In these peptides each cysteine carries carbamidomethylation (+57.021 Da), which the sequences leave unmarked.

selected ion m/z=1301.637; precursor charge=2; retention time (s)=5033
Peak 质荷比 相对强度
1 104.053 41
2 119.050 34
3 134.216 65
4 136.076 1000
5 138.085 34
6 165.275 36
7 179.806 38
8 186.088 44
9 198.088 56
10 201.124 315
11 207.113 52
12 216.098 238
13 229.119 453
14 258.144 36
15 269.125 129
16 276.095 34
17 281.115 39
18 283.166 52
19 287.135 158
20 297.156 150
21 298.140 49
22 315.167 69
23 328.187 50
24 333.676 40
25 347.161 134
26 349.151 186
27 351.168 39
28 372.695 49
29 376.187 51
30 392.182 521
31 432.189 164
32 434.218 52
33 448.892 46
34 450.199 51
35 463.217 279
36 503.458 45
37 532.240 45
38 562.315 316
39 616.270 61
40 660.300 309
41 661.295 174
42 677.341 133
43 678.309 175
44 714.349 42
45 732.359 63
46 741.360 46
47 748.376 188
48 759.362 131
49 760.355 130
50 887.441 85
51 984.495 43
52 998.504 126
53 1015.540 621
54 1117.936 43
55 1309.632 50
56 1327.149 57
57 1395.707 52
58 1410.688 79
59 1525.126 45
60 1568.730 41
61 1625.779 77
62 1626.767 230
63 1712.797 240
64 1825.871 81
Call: DLYANTVLSGGTTMYPGIADRMQK
Probability: 0.50
Not ruled out: DLYANTVLSGGTTMYPGLADRMQK, probability 0.50
Mass alone cannot separate the I and L versions.
Peaks accounted for for the first candidate: 104.053 is M immonium; 136.076 is Y immonium; 186.088 is internal AN; 198.088 is internal NT-H2O; 201.124 is a2; 216.098 is internal NT; 229.119 is b2; 258.144 is y2-NH3; 269.125 is internal ANT-H2O; 287.135 is internal ANT; 297.156 is internal NTV-H2O; 315.167 is internal NTV; 349.151 is internal YAN; 392.182 is b3; 450.199 is internal YANT; 463.217 is b4; 562.315 is y4; 660.300 is b6-H2O; 677.341 is y5; 678.309 is b6; 748.376 is y6; 759.362 is b7-H2O; 760.355 is b7-NH3; 998.504 is y9-NH3; 1015.540 is y9; 1309.632 is y11; 1410.688 is y12; 1568.730 is y14; 1625.779 is y15; 1712.797 is y16; 1825.871 is y17

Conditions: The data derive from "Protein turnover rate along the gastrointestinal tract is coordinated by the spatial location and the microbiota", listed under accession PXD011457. Organism(s): Mus musculus. The study measures protein turnover and expression of intestinal epithelial cell proteins in mice by in vivo stable isotope labelling over time. Five intestinal segments are compared, and germ-free mice are compared with conventionally raised mice. Conditions of this sample: fraction: SAX fraction pH 3. enzyme=trypsin. Fragmentation by HCD.